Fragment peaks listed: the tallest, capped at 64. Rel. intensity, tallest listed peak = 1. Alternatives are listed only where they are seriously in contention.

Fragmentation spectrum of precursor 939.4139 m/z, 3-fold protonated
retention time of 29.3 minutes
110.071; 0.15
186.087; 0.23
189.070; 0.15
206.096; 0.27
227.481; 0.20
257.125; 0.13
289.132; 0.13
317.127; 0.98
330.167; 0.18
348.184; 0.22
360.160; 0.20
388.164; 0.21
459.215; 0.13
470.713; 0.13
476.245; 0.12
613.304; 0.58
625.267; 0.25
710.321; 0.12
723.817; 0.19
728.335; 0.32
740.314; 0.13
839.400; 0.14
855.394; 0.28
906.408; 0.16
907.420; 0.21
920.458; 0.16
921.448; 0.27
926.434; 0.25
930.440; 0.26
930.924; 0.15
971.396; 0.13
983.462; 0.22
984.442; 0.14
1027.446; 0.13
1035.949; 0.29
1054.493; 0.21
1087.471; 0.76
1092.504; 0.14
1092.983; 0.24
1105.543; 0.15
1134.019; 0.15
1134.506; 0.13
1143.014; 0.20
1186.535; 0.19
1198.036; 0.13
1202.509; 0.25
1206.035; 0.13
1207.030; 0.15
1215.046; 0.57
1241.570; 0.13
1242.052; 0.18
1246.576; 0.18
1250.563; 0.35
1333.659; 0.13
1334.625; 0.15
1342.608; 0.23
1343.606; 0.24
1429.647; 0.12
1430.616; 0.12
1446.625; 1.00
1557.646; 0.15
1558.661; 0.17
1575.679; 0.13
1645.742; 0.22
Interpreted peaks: 348.184 -> y3 +NSK; 476.245 -> y4 +Q; 613.304 -> y5 +H; 728.335 -> y6 +D; 470.713 -> y8++ +PD; 1087.471 -> y9 +F; 1202.509 -> y10 +D; 1446.625 -> y12 +PF; 723.817 -> y12++; 1645.742 -> y14 +AQ; 1035.949 -> y18++; 1092.504 -> y19++ +I; 1143.014 -> y20++ +T; 1186.535 -> y21++ +S; 1215.046 -> y22++ +G; 1250.563 -> y23++ +A; 189.070 -> b2 +MG; 317.127 -> b3 +Q; 388.164 -> b4 +A; 459.215 -> y4-NH3; 710.321 -> y6-H2O; 1557.646 -> y13-NH3; 1027.446 -> y18-NH3++; 1134.019 -> y20-H2O++; 1134.506 -> y20-NH3++; 1206.035 -> y22-H2O++; 1241.570 -> y23-H2O++; 1242.052 -> y23-NH3++; 289.132 -> a3; 186.087 -> GQ internal; 257.125 -> GQA internal; 110.071 -> Imm-H; 1558.661 -> y13-NH3 iso1
Proposed sequence: MGQAGSTISNSHAQPFDFPDDHQNSK
Chance of being right: 99%
Modifications: none | Theoretical neutral mass: 2815.2256 Da | Mass error: -2.0 ppm | Intensity explained: 61% | Bond coverage: 16 of 25 | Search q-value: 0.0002 | Neutral mass: 2815.220 Da | Residues whose order the peaks leave open: M1-G2, S9-H12, A13-Q14, P15-F16, P19-D20, N24-K26

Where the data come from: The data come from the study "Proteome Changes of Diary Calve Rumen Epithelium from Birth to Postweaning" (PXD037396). Taxonomy: Bos taurus. Experimental condition: strain: Holstein; material: rumen epithelium. The proteins underwent trypsin digestion. Acquisition: HCD on Q Exactive HF.